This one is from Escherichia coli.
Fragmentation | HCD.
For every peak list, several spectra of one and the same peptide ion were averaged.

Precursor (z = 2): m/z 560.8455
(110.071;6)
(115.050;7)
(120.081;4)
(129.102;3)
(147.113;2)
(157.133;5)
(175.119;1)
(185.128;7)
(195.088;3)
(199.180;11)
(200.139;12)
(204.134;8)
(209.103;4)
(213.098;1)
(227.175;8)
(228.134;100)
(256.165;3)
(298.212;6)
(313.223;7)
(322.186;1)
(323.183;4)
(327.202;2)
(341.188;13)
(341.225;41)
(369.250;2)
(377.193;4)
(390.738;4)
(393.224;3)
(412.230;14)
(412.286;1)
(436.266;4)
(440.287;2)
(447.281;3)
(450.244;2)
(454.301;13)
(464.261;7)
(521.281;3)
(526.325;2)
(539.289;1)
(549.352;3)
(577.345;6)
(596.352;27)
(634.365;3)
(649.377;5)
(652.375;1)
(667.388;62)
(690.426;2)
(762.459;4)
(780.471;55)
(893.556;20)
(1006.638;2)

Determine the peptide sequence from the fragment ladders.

The precursor m/z of 560.8455 at charge 2+ translates to a neutral mass of 1119.676 Da.

Stepping through the y ions from the C-terminus, beginning from water plus a proton (19.018):
y1 147.113: +128.095 = K
y2 204.134: +57.021 = G
y4 412.230: +208.096 = possibly A + H
y6 596.352: +184.122 = possibly A + L/I
y7 667.388: +71.036 = A
y9 893.556: +226.168 = possibly L/I + L/I
y10 1006.638: +113.082 = L/I
From the final y ion to the whole peptide (MH+): 114.05 = possibly N, or G + G

In the b series, reading runs from the N-terminus and begins at a proton (1.007):
b ion 115.050: +114.043 = possibly N, or G + G
b ion 228.134: +113.084 = L/I
b ion 454.301: +226.167 = possibly L/I + L/I

These steps get as far as <gap 114.043>L<gap 226.167>A<gap 184.122><gap 208.096>GK, leaving the gaps open. L is written for L/I.

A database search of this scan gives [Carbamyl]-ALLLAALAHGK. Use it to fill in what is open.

[Carbamyl]-A accounts for the 114.043 gap (calc. 114.043).
LL accounts for the 226.167 gap (calc. 226.168).
AL accounts for the 184.122 gap (calc. 184.121).
AH accounts for the 208.096 gap (calc. 208.096).
Calculated mass 1119.676 Da; observed 1119.676 Da.

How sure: very high
Assigned peaks: 147.113: y1+, 204.134: y2+, 412.230: y4+, 596.352: y6+, 667.388: y7+, 390.738: y8++, 893.556: y9+, 447.281: y9++, 1006.638: y10+, 115.050: b1+, 228.134: b2+, 454.301: b4+, 129.102: y1-H2O+, 323.183: y3-H2O+, 200.139: a2+, 313.223: a3+, 157.133: internal LA-CO, 185.128: internal LA, 195.088: internal HG, 199.180: internal LL-CO, 209.103: internal AH, 227.175: internal LL, 256.165: internal LAA, 298.212: internal LLA, 322.186: internal LAH, 327.202: internal AALA, 369.250: internal LLAA, 393.224: internal ALAH, 110.071: H immonium